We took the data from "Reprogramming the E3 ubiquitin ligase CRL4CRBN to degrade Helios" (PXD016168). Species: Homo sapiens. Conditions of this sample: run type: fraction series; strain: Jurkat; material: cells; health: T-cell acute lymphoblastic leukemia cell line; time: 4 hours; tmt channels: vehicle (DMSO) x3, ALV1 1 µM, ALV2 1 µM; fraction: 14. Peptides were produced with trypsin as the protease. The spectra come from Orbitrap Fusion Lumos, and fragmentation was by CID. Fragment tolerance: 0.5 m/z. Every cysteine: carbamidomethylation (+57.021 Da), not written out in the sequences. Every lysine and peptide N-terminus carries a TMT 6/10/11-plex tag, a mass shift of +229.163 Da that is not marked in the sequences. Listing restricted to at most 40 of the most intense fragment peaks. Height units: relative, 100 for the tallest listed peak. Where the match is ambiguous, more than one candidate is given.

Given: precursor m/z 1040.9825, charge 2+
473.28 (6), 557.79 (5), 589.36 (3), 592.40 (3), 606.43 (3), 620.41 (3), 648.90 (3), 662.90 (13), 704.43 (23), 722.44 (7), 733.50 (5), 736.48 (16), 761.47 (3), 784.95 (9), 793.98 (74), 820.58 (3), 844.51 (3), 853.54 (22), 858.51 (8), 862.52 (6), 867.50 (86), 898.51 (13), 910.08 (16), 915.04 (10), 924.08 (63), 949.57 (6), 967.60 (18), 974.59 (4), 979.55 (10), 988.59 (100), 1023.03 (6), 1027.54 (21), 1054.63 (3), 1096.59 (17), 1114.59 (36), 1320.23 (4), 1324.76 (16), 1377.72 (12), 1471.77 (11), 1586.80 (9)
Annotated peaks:
mz,ion
557.79,b8(2+)
589.36,b3
592.40,y5-H2O
606.43,b9(2+)
662.90,b10(2+)
704.43,b4
733.50,a5
736.48,b11(2+)
761.47,b5
784.95,b12-H2O(2+)
793.98,b12(2+)
867.50,b13(2+)
898.51,b6
915.04,b14-H2O(2+)
924.08,b14(2+)
949.57,y8-H2O
967.60,y8
979.55,b15-H2O(2+)
988.59,b15(2+)
1027.54,b7
1054.63,y9
1096.59,b8-H2O
1114.59,b8
1324.76,b10
1377.72,y12
1471.77,b11
1586.80,b12
Peptide candidates:
* ETEDGHESPLFDFIES [0.99]
Molecular formula: C89[13C]4H134N19[15N]O34; Calculated mass: 2079.9476 Da; Precursor error: +1.4 ppm; Measured neutral mass: 2079.950 Da; Order not fixed by the main ion series: E1-E3